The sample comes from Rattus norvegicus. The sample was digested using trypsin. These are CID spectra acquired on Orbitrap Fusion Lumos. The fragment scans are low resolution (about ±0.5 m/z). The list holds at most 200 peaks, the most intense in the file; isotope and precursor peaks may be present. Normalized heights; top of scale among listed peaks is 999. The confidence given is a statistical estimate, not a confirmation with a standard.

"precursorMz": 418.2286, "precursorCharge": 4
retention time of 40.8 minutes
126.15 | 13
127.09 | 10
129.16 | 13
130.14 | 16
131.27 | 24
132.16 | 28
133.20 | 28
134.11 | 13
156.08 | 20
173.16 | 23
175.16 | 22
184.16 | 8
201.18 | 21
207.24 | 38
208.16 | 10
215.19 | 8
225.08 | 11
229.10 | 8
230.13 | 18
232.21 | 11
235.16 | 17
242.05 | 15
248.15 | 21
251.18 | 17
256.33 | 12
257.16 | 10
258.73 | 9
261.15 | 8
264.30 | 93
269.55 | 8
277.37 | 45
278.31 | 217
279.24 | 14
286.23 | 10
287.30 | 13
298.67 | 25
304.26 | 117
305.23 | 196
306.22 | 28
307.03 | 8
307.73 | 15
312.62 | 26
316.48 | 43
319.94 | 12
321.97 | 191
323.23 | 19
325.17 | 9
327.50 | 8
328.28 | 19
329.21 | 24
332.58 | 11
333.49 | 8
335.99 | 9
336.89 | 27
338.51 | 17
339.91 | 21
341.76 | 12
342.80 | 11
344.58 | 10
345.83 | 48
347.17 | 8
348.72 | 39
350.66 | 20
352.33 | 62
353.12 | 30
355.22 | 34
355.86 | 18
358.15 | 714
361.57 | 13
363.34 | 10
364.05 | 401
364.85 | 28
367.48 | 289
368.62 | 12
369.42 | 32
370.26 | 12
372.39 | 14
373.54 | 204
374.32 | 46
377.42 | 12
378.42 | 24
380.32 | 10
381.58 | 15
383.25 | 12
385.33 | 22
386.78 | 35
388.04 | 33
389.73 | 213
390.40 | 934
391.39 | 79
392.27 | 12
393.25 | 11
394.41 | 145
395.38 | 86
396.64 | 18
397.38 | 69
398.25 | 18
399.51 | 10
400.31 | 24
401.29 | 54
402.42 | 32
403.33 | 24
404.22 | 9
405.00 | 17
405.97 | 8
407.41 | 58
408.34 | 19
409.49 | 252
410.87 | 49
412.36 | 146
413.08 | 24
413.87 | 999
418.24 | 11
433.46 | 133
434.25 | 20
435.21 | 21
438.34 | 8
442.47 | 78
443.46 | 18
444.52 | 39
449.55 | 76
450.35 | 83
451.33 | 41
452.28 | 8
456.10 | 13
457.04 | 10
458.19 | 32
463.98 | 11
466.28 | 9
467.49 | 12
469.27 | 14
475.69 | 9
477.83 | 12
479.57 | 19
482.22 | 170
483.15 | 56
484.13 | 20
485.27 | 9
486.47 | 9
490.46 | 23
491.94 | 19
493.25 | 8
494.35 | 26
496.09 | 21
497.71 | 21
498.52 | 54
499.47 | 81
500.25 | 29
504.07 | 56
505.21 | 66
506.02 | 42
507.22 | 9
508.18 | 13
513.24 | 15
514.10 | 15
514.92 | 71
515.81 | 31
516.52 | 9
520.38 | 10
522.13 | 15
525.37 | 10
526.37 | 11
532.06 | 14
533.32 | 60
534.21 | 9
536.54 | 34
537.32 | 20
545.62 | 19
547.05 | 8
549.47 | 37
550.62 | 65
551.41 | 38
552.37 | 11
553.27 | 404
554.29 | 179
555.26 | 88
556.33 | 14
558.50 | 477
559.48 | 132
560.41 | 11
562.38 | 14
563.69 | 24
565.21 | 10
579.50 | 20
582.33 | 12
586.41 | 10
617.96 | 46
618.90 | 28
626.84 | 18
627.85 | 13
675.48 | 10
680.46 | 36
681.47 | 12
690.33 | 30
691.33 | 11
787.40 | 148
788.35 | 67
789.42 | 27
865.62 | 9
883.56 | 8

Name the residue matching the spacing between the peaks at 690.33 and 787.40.
The two peaks differ by 97.07; this matches proline (P), residue mass 97.05.

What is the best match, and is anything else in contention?
[+304.2071]-LHSLQPHAC[+57.0215]FR
Certainty: confident
Close rivals: none close

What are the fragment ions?
y1 at 175.16; y3 at 482.22; y4 at 553.27; y5 at 690.33; y6 at 787.40; y6^2+ at 394.41; y9^2+ at 558.50; b2^2+ at 278.31; b3^2+ at 321.97; b7^3+ at 373.54; b10^3+ at 499.47; y2-H2O at 304.26; y2-NH3 at 305.23; b5-H2O^2+ at 433.46; a1 at 390.40; parent-H2O^4+ at 413.87; y3 M+1 at 483.15; y4 M+1 at 554.29; y5 M+1 at 691.33; y6 M+1 at 788.35

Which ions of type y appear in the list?
y1, y3, y4, y5, y6 and y9.

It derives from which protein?
Cytoplasmic dynein 1 heavy chain 1 (Dync1h1, P38650), residues 4111 to 4121.

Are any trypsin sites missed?
None were missed.

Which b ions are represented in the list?
b2, b3, b7 and b10.